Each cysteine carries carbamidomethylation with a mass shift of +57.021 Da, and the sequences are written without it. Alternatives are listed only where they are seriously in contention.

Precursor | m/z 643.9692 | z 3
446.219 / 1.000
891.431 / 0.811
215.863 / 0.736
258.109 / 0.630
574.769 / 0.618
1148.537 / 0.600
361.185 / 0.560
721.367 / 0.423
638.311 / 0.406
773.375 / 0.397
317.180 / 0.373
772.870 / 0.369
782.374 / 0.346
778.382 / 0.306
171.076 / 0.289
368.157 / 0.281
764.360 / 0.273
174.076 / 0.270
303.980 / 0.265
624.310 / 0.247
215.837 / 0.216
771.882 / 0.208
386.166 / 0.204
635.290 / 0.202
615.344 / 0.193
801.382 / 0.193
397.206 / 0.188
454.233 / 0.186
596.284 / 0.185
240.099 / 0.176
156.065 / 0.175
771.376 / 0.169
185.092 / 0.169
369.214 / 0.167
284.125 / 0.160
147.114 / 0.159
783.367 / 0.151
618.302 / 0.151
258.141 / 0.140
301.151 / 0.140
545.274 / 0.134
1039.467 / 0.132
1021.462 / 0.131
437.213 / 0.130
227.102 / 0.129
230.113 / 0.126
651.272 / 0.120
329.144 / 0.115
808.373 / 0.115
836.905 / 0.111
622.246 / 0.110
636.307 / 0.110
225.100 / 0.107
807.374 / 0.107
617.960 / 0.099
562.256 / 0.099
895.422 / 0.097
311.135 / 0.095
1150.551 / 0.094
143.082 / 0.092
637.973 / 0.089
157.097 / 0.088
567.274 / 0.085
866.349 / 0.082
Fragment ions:
| m/z | ion |
|---|---|
| 147.114 | y_1 +K |
| 317.180 | y_3 +P[Oxidation]G |
| 454.233 | y_4 +H |
| 624.310 | y_6 +P[Oxidation]G |
| 721.367 | y_7 +P |
| 361.185 | y_7^2+ |
| 778.382 | y_8 +G |
| 891.431 | y_9 +P[Oxidation] |
| 446.219 | y_9^2+ |
| 1148.537 | y_12 +P[Oxidation]GS |
| 574.769 | y_12^2+ |
| 772.870 | y_16^2+ |
| 801.382 | y_17^2+ +G |
| 836.905 | y_18^2+ +A |
| 258.109 | b_3 +SGP[Oxidation] |
| 329.144 | b_4 +A |
| 386.166 | b_5 +G |
| 782.374 | b_9 |
| 895.422 | b_10 +P[Oxidation] |
| 1039.467 | b_12 +GS |
| 807.374 | b_18^2+ |
| 437.213 | y_4-17 |
| 240.099 | b_3-18 |
| 311.135 | b_4-18 |
| 368.157 | b_5-18 |
| 651.272 | b_8-18 |
| 764.360 | b_9-18 |
| 1021.462 | b_12-18 |
| 230.113 | a_3 |
| 301.151 | a_4 |
| 637.973 | parent-18^3+ |
| 143.082 | internal GP[Oxidation]-28 |
| 157.097 | internal P[Oxidation]A-28 |
| 171.076 | internal GP[Oxidation] |
| 185.092 | internal P[Oxidation]A |
| 227.102 | internal PE |
| 284.125 | internal GPE |
| 397.206 | internal PEGL |
| 567.274 | internal PEGLP[Oxidation]G |
| 773.375 | y_16^2+ M+1 |
Interpretation: SGP[Oxidation]AGPEGLP[Oxidation]GSP[Oxidation]GPP[Oxidation]GHP[Oxidation]GK
Assignment confidence: 70%

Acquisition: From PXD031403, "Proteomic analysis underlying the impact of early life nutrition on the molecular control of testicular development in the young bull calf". Species: Bos taurus. Sample details: material: testes parenchyma. Enzyme used for proteolysis: trypsin. Instrument and fragmentation method: Q Exactive, HCD.